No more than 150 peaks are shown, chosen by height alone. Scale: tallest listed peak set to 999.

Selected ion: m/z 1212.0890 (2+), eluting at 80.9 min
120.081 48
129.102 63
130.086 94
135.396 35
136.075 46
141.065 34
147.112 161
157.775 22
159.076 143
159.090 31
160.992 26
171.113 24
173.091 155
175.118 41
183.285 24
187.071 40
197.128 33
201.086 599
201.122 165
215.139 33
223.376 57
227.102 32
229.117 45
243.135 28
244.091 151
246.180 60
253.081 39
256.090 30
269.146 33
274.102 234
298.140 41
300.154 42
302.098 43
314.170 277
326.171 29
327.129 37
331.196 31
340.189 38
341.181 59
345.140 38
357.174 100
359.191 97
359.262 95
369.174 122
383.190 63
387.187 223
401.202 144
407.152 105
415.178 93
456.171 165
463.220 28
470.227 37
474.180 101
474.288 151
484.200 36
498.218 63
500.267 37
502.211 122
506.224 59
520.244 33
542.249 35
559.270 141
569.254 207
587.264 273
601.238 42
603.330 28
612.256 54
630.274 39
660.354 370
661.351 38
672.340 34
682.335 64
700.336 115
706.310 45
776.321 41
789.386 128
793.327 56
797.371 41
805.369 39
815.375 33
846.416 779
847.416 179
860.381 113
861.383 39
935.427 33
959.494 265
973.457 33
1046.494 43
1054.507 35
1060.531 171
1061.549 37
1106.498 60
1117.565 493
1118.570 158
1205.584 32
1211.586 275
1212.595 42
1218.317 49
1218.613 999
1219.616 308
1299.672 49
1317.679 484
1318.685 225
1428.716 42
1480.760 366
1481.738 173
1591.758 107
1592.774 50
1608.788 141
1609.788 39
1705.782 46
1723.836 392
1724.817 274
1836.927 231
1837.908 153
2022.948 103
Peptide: AEISN[+0.9840]AIDQYVTGTIGEGEDLVK
Assignment confidence: secure
Formula: C104H167N25O41 | Monoisotopic mass: 2422.1751 Da | Precursor mass error: -4.8 ppm | Explained intensity: 78% | Backbone bonds with an ion: 20 of 22 | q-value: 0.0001 | Precursor neutral mass: 2422.163 Da | Stretches of unproven order: A1-E2, N5-A6
Identified fragments: y_12 = 1218.613, y_8 = 846.416, b_2 = 201.086, y_11 = 1117.565, y_13 = 1317.679, y_16 = 1723.836, y_6 = 660.354, y_14 = 1480.760, y_12 13C = 1219.616, b_3 = 314.170, b_6 = 587.264, y_9 = 959.494, internal-SN[+0.9840]A = 274.102, y_17 = 1836.927, y_13 13C = 1318.685, internal-ISN[+0.9840]A = 387.187, b_6-H2O = 569.254, y_8 13C = 847.416, y_10 = 1060.531, internal-IS = 201.122, y_1 = 147.112, y_11 13C = 1118.570, a_2 = 173.091, internal-DQ = 244.091, y_4 = 474.288, b_4 = 401.202, internal-TG = 159.076, a_6 = 559.270, y_15 = 1608.788, y_7 = 789.386, b_7 = 700.336, y_15-NH3 = 1591.758, internal-DQY = 407.152, y_19 = 2022.948, internal-IDQ = 357.174, internal-VTGT = 359.191, y_3 = 359.262, y_1-NH3 = 130.086, internal-N[+0.9840]AID = 415.178, b_7-H2O = 682.335, y_1-H2O = 129.102, b_5-H2O = 498.218, b_4-H2O = 383.190, b_10 = 1106.498, y_2 = 246.180, internal-DQYV = 506.224, y_15-NH3 13C = 1592.774, y_13-H2O = 1299.672, imm Y = 136.075, internal-ID = 229.117, internal-GED = 302.098, y_20-H2O²⁺ = 1046.494, internal-N[+0.9840]AI = 300.154, b_8-H2O = 797.371, internal-N[+0.9840]A = 187.071, y_15 13C = 1609.788, y_6 13C = 661.351, internal-TG-H2O = 141.065, b_8 = 815.375, internal-TI-H2O = 197.128, internal-TI = 215.139, b_11 = 1205.584, internal-SN[+0.9840]A-H2O = 256.090, internal-EI = 243.135, y_5 = 603.330, internal-IG = 171.113

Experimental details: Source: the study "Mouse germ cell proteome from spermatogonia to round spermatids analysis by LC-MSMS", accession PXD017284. The specimen is from Mus musculus. Sample conditions: material: male germ cells; fraction: fraction 1. Enzyme used for proteolysis: trypsin. Spectra from Q Exactive HF, fragmentation method HCD.